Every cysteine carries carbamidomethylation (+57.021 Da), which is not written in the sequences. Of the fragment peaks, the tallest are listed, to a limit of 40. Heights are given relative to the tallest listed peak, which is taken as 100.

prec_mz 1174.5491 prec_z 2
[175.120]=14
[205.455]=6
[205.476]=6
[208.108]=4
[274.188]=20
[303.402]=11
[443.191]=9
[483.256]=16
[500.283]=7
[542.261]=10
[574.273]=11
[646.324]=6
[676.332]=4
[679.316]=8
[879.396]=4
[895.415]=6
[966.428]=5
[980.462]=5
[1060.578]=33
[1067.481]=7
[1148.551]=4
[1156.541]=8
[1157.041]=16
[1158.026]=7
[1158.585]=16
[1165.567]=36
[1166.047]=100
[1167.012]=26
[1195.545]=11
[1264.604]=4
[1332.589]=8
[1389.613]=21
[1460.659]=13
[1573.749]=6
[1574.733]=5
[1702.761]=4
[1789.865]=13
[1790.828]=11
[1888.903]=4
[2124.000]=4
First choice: QPYAVSELAGHQTSAESW(ox)GTGR (medium)
Measured neutral mass: 2347.084 Da
Fragment assignments:
* 175.120 = y1
* 208.108 = b2-H2O
* 443.191 = b4-NH3
* 542.261 = b5-NH3
* 574.273 = y5-H2O
* 646.324 = b6
* 679.316 = y6
* 879.396 = y8
* 895.415 = y17 2+
* 966.428 = y9
* 980.462 = y19 2+
* 1067.481 = y10
* 1165.567 = p-H2O 2+
* 1166.047 = p-NH3 2+
* 1195.545 = y11
* 1264.604 = b12-NH3
* 1332.589 = y12
* 1389.613 = y13
* 1460.659 = y14
* 1573.749 = y15
* 1702.761 = y16
* 1888.903 = y18

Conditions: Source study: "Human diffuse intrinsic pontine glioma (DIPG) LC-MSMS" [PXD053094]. The sample was taken from Homo sapiens. Whole-cell lysates of DIPG cells immunoprecipitated with anti-Flag affinity gel, eluates run on SDS-PAGE, Coomassie-stained bands excised, in-gel digested and analysed by LC-MS/MS on a Q Exactive HF; database search against human UniProt at 1% FDR. The sample: material: anti-Flag immunoprecipitate from whole-cell lysate; extract: Flag affinity pull-down, SDS-PAGE gel bands. Protease for the digest: trypsin. Instrument and fragmentation method: Q Exactive HF, HCD.